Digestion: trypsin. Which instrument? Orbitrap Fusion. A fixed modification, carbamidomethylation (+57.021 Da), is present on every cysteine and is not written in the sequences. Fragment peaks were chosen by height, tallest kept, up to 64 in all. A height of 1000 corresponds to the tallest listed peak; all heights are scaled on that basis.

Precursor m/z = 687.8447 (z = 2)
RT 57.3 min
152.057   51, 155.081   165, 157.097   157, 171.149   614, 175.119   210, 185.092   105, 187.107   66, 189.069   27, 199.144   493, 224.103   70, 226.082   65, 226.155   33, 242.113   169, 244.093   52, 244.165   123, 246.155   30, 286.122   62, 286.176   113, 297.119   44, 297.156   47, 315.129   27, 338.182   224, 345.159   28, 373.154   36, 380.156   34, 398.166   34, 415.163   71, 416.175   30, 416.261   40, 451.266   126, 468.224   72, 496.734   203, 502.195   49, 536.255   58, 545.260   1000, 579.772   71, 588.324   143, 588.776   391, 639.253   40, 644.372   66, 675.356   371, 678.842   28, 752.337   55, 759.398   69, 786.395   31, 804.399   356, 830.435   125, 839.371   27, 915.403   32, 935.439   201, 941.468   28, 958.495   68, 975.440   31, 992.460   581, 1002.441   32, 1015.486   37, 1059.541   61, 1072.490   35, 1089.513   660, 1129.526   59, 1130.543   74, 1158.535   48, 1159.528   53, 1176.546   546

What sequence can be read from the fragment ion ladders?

The 2+ precursor at m/z 687.8447 corresponds to a neutral mass of 1373.675 Da.

The y-ion series, read from the C-terminus, with a start of 19.018 (water plus a proton):
y1 175.119: +156.101 = R
y2 338.182: +163.063 = Y
y3 451.266: +113.084 = L/I
y4 588.324: +137.058 = H
y5 675.356: +87.032 = S
y6 804.399: +129.043 = E
y7 935.439: +131.040 = M
y8 992.460: +57.021 = G
y9 1089.513: +97.053 = P
y10 1176.546: +87.033 = S
From the last y ion to the intact peptide (MH+): 198.14 = perhaps V + V

The b-ion series, read from the N-terminus, with a start of 1.007 (one proton):
b2 199.144: +198.137 = perhaps V + V
b3 286.176: +87.032 = S

These singly charged ions give only part of the sequence: <gap 198.137>SPGMESHLYR. Mass does not tell L from I, so L stands for either.

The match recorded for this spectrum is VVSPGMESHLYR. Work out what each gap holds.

198.137 = VV (calculated 198.137)
Total: 1373.676 Da calculated, 1373.675 Da from the precursor.

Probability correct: 99%
Fragment assignments:
* 155.081 = internal-PG
* 157.097 = internal-SP-CO
* 171.149 = a2+
* 175.119 = y1+
* 185.092 = internal-SP
* 187.107 = internal-VS
* 189.069 = internal-GM
* 199.144 = b2+
* 224.103 = internal-SPG-H2O
* 242.113 = internal-SPG
* 286.122 = internal-PGM
* 286.176 = b3+
* 338.182 = y2+
* 373.154 = internal-SPGM
* 415.163 = internal-PGME
* 451.266 = y3+
* 468.224 = y7++
* 496.734 = y8++
* 502.195 = internal-PGMES
* 536.255 = y9-H2O++
* 545.260 = y9++
* 579.772 = y10-H2O++
* 588.324 = y4+
* 588.776 = y10++
* 639.253 = internal-PGMESH
* 675.356 = y5+
* 678.842 = precursor-H2O++
* 786.395 = y6-H2O+
* 804.399 = y6+
* 935.439 = y7+
* 975.440 = y8-NH3+
* 992.460 = y8+
* 1072.490 = y9-NH3+
* 1089.513 = y9+
* 1158.535 = y10-H2O+
* 1159.528 = y10-NH3+
* 1176.546 = y10+
Likely co-fragmented peptide: ENATQADVEAVAR (2+, m/z 687.33): b2+ 244.093, y2+ 246.155, b3+ 315.129, b4+ 416.175, y4+ 416.261, y6+ 644.372, y7+ 759.398, y8+ 830.435, y9+ 958.495, y10+ 1059.541